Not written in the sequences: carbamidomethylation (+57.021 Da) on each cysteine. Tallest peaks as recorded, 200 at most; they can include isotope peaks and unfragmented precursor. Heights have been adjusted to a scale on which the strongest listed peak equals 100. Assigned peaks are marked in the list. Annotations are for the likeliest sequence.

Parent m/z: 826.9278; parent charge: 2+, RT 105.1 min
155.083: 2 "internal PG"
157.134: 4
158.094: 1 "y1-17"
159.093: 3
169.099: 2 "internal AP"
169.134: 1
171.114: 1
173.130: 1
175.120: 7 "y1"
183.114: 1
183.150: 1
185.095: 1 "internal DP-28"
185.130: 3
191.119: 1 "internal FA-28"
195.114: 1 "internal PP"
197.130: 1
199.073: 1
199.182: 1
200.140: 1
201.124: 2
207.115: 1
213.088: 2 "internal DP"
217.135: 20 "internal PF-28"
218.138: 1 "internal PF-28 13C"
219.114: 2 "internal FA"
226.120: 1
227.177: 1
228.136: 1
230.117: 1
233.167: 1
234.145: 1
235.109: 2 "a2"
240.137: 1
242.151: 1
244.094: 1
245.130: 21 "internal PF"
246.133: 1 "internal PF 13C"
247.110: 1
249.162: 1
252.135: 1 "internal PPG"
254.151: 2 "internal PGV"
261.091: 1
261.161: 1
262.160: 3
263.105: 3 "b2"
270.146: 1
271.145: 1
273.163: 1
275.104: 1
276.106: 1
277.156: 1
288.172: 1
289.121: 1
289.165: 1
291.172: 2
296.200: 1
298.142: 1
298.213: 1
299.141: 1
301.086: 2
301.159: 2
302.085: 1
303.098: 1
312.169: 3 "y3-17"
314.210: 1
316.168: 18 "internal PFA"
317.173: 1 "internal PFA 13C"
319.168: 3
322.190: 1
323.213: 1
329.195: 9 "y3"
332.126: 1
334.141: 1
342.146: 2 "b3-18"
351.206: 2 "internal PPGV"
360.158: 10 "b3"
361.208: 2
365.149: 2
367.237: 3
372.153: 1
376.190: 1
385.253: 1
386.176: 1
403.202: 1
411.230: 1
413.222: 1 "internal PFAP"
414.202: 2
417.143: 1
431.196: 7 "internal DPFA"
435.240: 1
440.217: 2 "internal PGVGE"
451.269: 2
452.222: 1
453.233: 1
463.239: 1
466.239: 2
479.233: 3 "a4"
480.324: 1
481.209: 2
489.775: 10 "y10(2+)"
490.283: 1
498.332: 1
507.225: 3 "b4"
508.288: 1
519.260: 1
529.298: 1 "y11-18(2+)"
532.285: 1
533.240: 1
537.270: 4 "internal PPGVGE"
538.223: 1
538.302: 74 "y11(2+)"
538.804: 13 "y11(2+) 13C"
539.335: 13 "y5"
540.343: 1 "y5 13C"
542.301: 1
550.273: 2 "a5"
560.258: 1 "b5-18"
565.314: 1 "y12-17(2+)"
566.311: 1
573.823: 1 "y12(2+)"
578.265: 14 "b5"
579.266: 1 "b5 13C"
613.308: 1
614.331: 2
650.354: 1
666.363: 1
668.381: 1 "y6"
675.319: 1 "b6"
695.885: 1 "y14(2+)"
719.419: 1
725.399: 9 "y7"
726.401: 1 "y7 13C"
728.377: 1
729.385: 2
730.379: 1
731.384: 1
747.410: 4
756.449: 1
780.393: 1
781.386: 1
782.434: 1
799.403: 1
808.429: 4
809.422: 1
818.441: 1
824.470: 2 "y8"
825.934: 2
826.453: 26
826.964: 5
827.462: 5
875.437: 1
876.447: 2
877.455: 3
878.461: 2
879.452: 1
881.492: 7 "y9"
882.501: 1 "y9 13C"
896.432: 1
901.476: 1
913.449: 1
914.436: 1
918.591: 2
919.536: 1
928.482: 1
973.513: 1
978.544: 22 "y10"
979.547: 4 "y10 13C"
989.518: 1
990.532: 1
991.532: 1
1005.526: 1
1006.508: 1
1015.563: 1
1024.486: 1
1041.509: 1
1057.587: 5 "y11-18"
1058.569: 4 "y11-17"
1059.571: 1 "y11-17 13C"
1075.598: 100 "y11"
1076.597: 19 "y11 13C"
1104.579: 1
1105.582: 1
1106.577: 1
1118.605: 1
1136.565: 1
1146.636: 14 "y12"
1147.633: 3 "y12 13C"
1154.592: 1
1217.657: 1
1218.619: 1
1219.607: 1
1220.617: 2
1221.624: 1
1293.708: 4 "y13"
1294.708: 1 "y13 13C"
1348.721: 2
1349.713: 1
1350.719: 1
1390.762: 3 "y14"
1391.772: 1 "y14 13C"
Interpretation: FDPFAPPGVGEPIPGR, probability 0.99
Modified residues: none; Precursor error: +3.1 ppm; Matched intensity: 70%; Species: Bombyx mori; Measured neutral mass: 1651.841 Da

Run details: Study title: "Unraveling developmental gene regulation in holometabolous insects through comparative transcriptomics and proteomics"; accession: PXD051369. The origin of the sample is Bombyx mori. The proteins were cleaved with trypsin. Fragment spectra were generated by HCD and measured on Orbitrap Exploris 480.